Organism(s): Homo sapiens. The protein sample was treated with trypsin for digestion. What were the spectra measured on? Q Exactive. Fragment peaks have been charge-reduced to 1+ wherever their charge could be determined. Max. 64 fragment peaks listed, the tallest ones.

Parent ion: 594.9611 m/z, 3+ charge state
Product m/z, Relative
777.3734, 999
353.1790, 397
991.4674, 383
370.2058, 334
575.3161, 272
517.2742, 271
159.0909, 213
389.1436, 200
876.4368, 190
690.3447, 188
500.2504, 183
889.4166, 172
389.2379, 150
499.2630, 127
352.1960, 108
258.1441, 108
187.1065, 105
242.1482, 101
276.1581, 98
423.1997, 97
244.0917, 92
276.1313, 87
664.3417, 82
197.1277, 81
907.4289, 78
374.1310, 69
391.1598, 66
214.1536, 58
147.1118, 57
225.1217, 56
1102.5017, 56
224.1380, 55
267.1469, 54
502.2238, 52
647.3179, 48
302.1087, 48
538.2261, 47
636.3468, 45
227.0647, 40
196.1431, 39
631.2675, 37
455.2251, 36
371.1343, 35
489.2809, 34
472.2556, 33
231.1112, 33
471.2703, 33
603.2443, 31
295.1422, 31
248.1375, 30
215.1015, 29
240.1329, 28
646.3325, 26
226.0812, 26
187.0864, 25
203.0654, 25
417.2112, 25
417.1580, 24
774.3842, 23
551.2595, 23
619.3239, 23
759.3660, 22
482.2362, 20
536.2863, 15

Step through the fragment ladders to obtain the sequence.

The neutral mass is 1781.861 Da for the 3+ precursor at m/z 594.9611.

y ladder, read from the C-terminal end, beginning with water plus a proton (19.018):
y1 147.1118: +128.0940 = K
y3 389.2379: +242.1261 = a gap (could be E + L/I, or K + N, in either order)
y4 575.3161: +186.0782 = W
y5 690.3447: +115.0286 = D
y6 777.3734: +87.0287 = S
y7 876.4368: +99.0634 = V
y8 991.4674: +115.0306 = D
From the end of the y ladder to the whole peptide (MH+): 791.40 = residues left unassigned

The b ladder begins at 1.007 (a proton) and is read from the N-terminus:
b2 242.1482: +241.1409 = a gap (could be L/I + Q, in either order)
b3 370.2058: +128.0576 = Q
b4 517.2742: +147.0684 = F
b5 664.3417: +147.0675 = F
b7 907.4289: +243.0872 = a gap (could be D + Q, or E + N, or G + W, in either order)

Between the cleavages of b 664.3417 and y 991.4674, by the precursor mass: 128.07 = Q

From these steps alone: [gap 241.1409]QFFQDVSDW[gap 242.1261]K.

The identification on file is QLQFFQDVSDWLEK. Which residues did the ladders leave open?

QL accounts for the 241.1409 gap (calc. 241.143).
LE accounts for the 242.1261 gap (calc. 242.127).
Its calculated mass is 1781.862 Da, and the precursor gives 1781.861.

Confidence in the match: 99%
Peak labels:
147.1118	y1+
159.0909	Imm-W
187.1065	internal VS
203.0654	internal SD
214.1536	a2+
215.1015	internal DV
224.1380	b2-H2O+
225.1217	b2-NH3+
242.1482	b2+
244.0917	internal QD
248.1375	internal QF-CO
258.1441	y2-H2O+
267.1469	internal FF-CO
276.1313	internal QF
295.1422	internal FF
352.1960	b3-H2O+
353.1790	b3-NH3+
370.2058	b3+
371.1343	internal SDW-H2O
389.1436	internal SDW
389.2379	y3+
391.1598	internal FQD
417.1580	internal DVSD
423.1997	internal QFF
489.2809	a4+
499.2630	b4-H2O+
500.2504	b4-NH3+
502.2238	internal SDWL
517.2742	b4+
536.2863	internal LQFF
538.2261	internal FFQD
551.2595	y9-H2O++
575.3161	y4+
636.3468	a5+
646.3325	b5-H2O+
647.3179	b5-NH3+
664.3417	b5+
690.3447	y5+
759.3660	y6-H2O+
774.3842	b6-H2O+
777.3734	y6+
876.4368	y7+
889.4166	b7-H2O+
907.4289	b7+
991.4674	y8+
1102.5017	y9-NH3+